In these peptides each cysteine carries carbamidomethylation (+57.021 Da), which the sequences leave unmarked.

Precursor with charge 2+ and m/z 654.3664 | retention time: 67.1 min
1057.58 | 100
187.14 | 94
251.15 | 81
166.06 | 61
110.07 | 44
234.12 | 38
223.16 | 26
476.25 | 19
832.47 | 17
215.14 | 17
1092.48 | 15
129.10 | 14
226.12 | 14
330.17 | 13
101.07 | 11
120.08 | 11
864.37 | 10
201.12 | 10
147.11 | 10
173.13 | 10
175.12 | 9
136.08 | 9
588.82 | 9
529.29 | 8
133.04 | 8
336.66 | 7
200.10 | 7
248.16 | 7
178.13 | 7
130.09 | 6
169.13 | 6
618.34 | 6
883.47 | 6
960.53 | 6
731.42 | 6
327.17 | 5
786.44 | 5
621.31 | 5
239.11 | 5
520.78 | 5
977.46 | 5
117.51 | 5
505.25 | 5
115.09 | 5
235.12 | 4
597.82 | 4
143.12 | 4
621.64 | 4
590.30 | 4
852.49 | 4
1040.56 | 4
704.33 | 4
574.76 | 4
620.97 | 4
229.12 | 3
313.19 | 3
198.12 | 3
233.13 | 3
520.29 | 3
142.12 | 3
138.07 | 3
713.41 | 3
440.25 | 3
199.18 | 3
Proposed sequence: IHPQTIISGWR 0.99
Mods: none | Monoisotopic mass: 1306.7146 Da | Bond coverage: 8 of 10 | Protein match: T-complex protein 1 subunit beta (Cct2, P80314) | Taxon: Mus musculus | Measured neutral mass: 1306.718 Da
Identified fragments:
1057.58 | 100 "y9"
187.14 | 94 "internal-TI-CO"
251.15 | 81 "b2"
166.06 | 61 "none"
110.07 | 44 "Imm-H"
234.12 | 38 "none"
223.16 | 26 "a2"
476.25 | 19 "none"
832.47 | 17 "y7"
215.14 | 17 "internal-TI"
1092.48 | 15 "none"
129.10 | 14 "none"
226.12 | 14 "internal-PQ"
330.17 | 13 "none"
101.07 | 11 "Imm-Q"
120.08 | 11 "none"
864.37 | 10 "none"
201.12 | 10 "internal-IS"
147.11 | 10 "none"
173.13 | 10 "internal-IS-CO"
175.12 | 9 "y1"
136.08 | 9 "none"
588.82 | 9 "y10-H2O++"
529.29 | 8 "y9++"
133.04 | 8 "none"
336.66 | 7 "none"
200.10 | 7 "none"
248.16 | 7 "none"
178.13 | 7 "none"
130.09 | 6 "none"
169.13 | 6 "none"
618.34 | 6 "y5"
883.47 | 6 "none"
960.53 | 6 "y8"
731.42 | 6 "y6"
327.17 | 5 "internal-PQT"
786.44 | 5 "none"
621.31 | 5 "none"
239.11 | 5 "none"
520.78 | 5 "y9-NH3++"
977.46 | 5 "none"
117.51 | 5 "none"
505.25 | 5 "y4"
115.09 | 5 "none"
235.12 | 4 "none"
597.82 | 4 "y10++"
143.12 | 4 "none"
621.64 | 4 "none"
590.30 | 4 "none"
852.49 | 4 "none"
1040.56 | 4 "y9-NH3"
704.33 | 4 "none"
574.76 | 4 "none"
620.97 | 4 "none"
229.12 | 3 "none"
313.19 | 3 "none"
198.12 | 3 "internal-PQ-CO"
233.13 | 3 "none"
520.29 | 3 "y9-H2O++"
142.12 | 3 "none"
138.07 | 3 "none"
713.41 | 3 "y6-H2O"
440.25 | 3 "none"
199.18 | 3 "none"

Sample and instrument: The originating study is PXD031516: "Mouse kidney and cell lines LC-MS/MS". Biological source: Mus musculus. Experimental condition: genotype: wild type. Protease used: trypsin. Method used for fragmentation: HCD.